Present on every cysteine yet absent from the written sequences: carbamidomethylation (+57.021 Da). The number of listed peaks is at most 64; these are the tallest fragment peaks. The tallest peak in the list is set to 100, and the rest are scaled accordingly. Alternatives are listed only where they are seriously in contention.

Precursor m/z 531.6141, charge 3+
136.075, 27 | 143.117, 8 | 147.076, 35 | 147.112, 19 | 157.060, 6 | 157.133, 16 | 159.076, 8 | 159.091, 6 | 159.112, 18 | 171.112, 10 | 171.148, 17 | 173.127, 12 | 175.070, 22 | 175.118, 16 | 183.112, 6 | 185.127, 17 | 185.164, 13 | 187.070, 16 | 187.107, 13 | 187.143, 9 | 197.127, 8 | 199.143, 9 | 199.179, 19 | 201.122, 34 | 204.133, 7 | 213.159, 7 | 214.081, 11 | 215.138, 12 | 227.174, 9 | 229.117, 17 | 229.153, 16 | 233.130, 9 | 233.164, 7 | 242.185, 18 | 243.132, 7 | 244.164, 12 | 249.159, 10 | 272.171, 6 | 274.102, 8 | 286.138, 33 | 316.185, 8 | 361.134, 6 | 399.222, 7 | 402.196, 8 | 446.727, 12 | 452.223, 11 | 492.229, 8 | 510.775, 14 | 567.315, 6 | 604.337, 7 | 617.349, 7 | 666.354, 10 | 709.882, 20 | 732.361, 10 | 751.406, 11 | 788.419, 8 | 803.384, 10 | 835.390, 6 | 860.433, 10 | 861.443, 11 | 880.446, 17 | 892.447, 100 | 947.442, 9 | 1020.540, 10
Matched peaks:
m/z 136.08: imm Y
m/z 147.08: a2
m/z 157.06: b2-H2O
m/z 175.07: b2
m/z 175.12: y1
m/z 214.08: b3-H2O
m/z 274.10: int SGE
m/z 286.14: int GEV
m/z 361.13: b4
m/z 399.22: int GEVL
m/z 446.73: y7 2+
m/z 452.22: y3
m/z 510.78: y8 2+
m/z 567.32: y9 2+
m/z 666.35: y5
m/z 709.88: y12 2+
m/z 892.45: y7
m/z 1020.54: y8
Putative peptide: SSGEVLKPETINYR, 0.99
Elemental formula: C69H113N19O24; Monoisotopic mass: 1591.8206 Da; Share of listed intensity explained: 40%; Backbone bonds with an ion: 8 of 13

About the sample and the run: Fecal and culture pellets lysed in SDS/DTT with sonication, TCA/acetone precipitation, urea resolubilisation, iodoacetamide alkylation, FASP trypsin digestion, desalting; spike-in mixes analysed by nanoLC-MS/MS (XSelect CSH C18) on Orbitrap Fusion in DDA mode. Sample conditions: organism: mouse gut microbiome with Escherichia coli spike-in; material: feces peptides spiked with E. coli peptides; treatment: 13C-labeled E. coli peptide spike-in; dose: 50 atom% 13C. The sample was digested using trypsin. For these measurements the instrument was Orbitrap Fusion and fragmentation was done by HCD.